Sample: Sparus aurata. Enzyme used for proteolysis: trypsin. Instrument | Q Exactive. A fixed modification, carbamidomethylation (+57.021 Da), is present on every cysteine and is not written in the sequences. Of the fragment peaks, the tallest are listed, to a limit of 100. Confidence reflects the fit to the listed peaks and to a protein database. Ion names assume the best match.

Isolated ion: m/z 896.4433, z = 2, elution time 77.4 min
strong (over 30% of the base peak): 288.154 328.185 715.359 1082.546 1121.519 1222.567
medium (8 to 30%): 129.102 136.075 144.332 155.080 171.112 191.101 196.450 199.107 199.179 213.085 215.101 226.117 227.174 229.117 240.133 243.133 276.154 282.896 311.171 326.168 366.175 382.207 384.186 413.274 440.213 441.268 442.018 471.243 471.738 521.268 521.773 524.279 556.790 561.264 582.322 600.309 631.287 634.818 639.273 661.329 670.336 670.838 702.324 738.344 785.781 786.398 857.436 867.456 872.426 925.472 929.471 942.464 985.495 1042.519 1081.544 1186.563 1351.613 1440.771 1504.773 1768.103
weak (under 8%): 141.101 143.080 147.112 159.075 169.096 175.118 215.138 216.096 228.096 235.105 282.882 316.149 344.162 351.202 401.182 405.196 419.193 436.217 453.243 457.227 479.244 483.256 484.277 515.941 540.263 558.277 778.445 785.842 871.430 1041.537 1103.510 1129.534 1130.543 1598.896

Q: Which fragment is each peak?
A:
* 129.102 = y1-H2O
* 147.112 = y1
* 215.101 = b2
* 288.154 = y3-NH3
* 328.185 = b3
* 384.186 = int(PQSA)
* 405.196 = y8 2+
* 413.274 = a4
* 441.268 = b4
* 471.243 = int(DLIE)
* 479.244 = y5
* 483.256 = int(PQSAV)
* 561.264 = y11 2+
* 639.273 = y6
* 738.344 = y7
* 1103.510 = y11-H2O
* 1121.519 = y11
* 1222.567 = y12
* 1351.613 = y13

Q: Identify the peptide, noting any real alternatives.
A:
  VDLIETPQSAVCSSASK - very high, 99%

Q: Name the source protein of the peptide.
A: NTR domain-containing protein (LOC115576906, A0A671YCB2), residues 766 to 782.

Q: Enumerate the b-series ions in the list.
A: b2, b3 and b4.

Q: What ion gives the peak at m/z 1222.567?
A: Assignment for m/z 1222.567: y12, i.e. the last 12 residues (TPQSAVCSSASK), charge 1+.

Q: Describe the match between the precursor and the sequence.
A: Calculation gives m/z 896.4433, hence an error of 0.0 ppm.